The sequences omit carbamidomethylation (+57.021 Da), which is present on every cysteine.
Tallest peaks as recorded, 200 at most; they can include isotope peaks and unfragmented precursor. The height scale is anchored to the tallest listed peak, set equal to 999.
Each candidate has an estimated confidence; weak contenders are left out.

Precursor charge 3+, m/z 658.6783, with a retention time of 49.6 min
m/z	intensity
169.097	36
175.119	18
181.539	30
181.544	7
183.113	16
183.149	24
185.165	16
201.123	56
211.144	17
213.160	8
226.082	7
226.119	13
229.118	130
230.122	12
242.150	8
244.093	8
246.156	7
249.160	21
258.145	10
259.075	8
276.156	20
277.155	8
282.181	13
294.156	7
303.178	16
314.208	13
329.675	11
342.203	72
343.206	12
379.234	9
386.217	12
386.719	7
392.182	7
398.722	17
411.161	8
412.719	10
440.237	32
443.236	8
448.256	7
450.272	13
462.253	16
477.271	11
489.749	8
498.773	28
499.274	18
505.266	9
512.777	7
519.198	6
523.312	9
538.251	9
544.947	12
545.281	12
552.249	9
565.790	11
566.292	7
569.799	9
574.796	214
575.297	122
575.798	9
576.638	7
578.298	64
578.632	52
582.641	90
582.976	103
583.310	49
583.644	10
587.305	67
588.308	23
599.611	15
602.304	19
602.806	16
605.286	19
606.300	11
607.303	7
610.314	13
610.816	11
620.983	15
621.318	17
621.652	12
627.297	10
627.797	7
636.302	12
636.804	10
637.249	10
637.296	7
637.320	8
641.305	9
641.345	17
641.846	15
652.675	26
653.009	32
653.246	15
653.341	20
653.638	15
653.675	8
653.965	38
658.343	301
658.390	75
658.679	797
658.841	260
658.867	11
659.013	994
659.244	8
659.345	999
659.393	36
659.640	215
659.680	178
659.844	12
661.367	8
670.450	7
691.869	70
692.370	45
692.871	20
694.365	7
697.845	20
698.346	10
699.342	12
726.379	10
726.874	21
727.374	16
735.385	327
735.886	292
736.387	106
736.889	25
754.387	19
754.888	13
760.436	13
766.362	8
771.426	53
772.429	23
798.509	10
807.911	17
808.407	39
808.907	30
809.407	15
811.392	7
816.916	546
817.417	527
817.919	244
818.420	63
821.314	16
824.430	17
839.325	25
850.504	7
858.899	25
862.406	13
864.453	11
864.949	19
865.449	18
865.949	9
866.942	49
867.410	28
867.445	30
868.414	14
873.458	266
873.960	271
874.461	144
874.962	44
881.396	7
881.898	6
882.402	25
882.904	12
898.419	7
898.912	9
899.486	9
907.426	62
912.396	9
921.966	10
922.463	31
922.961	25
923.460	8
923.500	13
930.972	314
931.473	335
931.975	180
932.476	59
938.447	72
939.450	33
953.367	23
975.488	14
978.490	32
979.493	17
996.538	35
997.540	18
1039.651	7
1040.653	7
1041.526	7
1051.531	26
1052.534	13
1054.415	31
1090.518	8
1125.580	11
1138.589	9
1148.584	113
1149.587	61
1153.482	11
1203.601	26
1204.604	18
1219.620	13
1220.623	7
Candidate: IDIYSTREPQLAFHQR
Assignment confidence: confident
Modifications: none
Molecular formula: C88H136N26O26
Calculated mass: 1973.0119 Da
Mass error: +0.6 ppm
Intensity explained: 74%
Bond coverage: 15 of 15
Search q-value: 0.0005
Protein: 26S proteasome non-ATPase regulatory subunit 3 (PSMD3, O43242)
Organism: Homo sapiens
Cleavage: one end was not made by the enzyme
Assigned peaks:
175.12: y1+
201.12: a2+
226.12: internal-PQ
229.12: b2+
230.12: b2+ isotope
242.15: internal-QL
249.16: internal-IY-CO
277.16: internal-IY
294.16: y4++
303.18: y2+
314.21: a3+
329.68: y5++
342.20: b3+
343.21: b3+ isotope
386.22: y6++
386.72: y6++ isotope
392.18: internal-DIY
440.24: y3+
477.27: a4+
489.75: b8++
498.77: y8++
499.27: y8++ isotope
505.27: b4+
544.95: y13+++
545.28: y13+++ isotope
582.64: y14+++
582.98: y14+++ isotope
583.31: y14+++ 2nd isotope
583.64: y14+++ 3rd isotope
587.31: y4+
588.31: y4+ isotope
602.30: b10++
602.81: b10++ isotope
620.98: y15+++
621.32: y15+++ isotope
621.65: y15+++ 2nd isotope
641.35: y10++
641.85: y10++ isotope
652.68: precursor-H2O+++
653.01: precursor-H2O+++ isotope
653.34: precursor-H2O+++ 2nd isotope
653.68: precursor-H2O+++ 3rd isotope
658.68: precursor+++
659.01: precursor+++ isotope
659.35: precursor+++ 2nd isotope
659.68: precursor+++ 3rd isotope
691.87: y11++
692.37: y11++ isotope
692.87: y11++ 2nd isotope
694.37: b12++
726.38: y12-H2O++
726.87: y12-NH3++
727.37: y12-NH3++ isotope
735.39: y12++
735.89: y12++ isotope
736.39: y12++ 2nd isotope
736.89: y12++ 3rd isotope
771.43: y6+
772.43: y6+ isotope
807.91: y13-H2O++
808.41: y13-NH3++
808.91: y13-NH3++ isotope
809.41: y13-NH3++ 2nd isotope
816.92: y13++
817.42: y13++ isotope
817.92: y13++ 2nd isotope
818.42: y13++ 3rd isotope
864.45: y14-H2O++
864.95: y14-NH3++
865.45: y14-NH3++ isotope
865.95: y14-NH3++ 2nd isotope
873.46: y14++
873.96: y14++ isotope
874.46: y14++ 2nd isotope
874.96: y14++ 3rd isotope
899.49: y7+
921.97: y15-H2O++
922.46: y15-NH3++
922.96: y15-NH3++ isotope
923.46: y15-NH3++ 2nd isotope
930.97: y15++
931.47: y15++ isotope
931.98: y15++ 2nd isotope
932.48: y15++ 3rd isotope
978.49: b8+
979.49: b8+ isotope
996.54: y8+
997.54: y8+ isotope
1125.58: y9+
1203.60: b10+
1204.60: b10+ isotope

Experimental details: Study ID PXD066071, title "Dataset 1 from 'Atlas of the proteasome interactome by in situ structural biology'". Sample: Homo sapiens. Sample details: treatment: in situ SDA crosslinking with UV; fraction: SEC fraction 9. Proteolytic enzyme: trypsin. Instrument used: Orbitrap Eclipse.